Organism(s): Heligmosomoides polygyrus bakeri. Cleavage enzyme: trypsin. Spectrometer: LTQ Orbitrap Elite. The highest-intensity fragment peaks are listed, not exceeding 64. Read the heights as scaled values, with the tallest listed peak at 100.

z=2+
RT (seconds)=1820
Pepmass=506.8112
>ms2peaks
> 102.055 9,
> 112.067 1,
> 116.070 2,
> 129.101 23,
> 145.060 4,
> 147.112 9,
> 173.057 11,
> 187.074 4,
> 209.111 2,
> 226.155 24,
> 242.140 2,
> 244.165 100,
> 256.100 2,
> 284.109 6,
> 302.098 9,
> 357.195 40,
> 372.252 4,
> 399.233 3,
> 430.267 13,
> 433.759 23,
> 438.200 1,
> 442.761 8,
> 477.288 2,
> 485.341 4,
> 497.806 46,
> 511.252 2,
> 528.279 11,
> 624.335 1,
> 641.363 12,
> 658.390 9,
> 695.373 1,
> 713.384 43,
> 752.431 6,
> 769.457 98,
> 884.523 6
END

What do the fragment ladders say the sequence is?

Neutral mass 1011.608 Da (precursor m/z 506.8112, 2+).

y series | from C-terminus | start H2O + H+ (19.018):
y1 147.112: +128.094 = K
y2 244.165: +97.053 = P
y4 485.341: +241.176 = a gap that fits K + L/I (order open)
Remaining mass between the last y ion and MH+: 527.27 = residues left unassigned

From the N-terminus, the b series, with one proton (1.007) as its origin:
b 399.233: +398.226 = residues left unassigned
b 528.279: +129.046 = E
b 641.363: +113.084 = L/I
b 769.457: +128.094 = K
Last b ion to whole peptide (MH+, less water): 225.15 = a gap that fits K + P (order open)

Partial sequence: [398.226 Da]ELKPK. I and L are not distinguished.

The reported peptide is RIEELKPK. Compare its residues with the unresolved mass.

The gap of 398.226 is RIE, calculated 398.228.
Total: 1011.608 Da calculated, 1011.608 Da from the precursor.

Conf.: 98%
Peak identities:
mz,ion
102.055,imm. E
129.101,y1-H2O
147.112,y1
226.155,y2-H2O
244.165,y2
399.233,b3
433.759,b7(2+)
485.341,y4
497.806,parent-H2O(2+)
511.252,b4-NH3
528.279,b4
624.335,b5-NH3
641.363,b5
752.431,b6-NH3
769.457,b6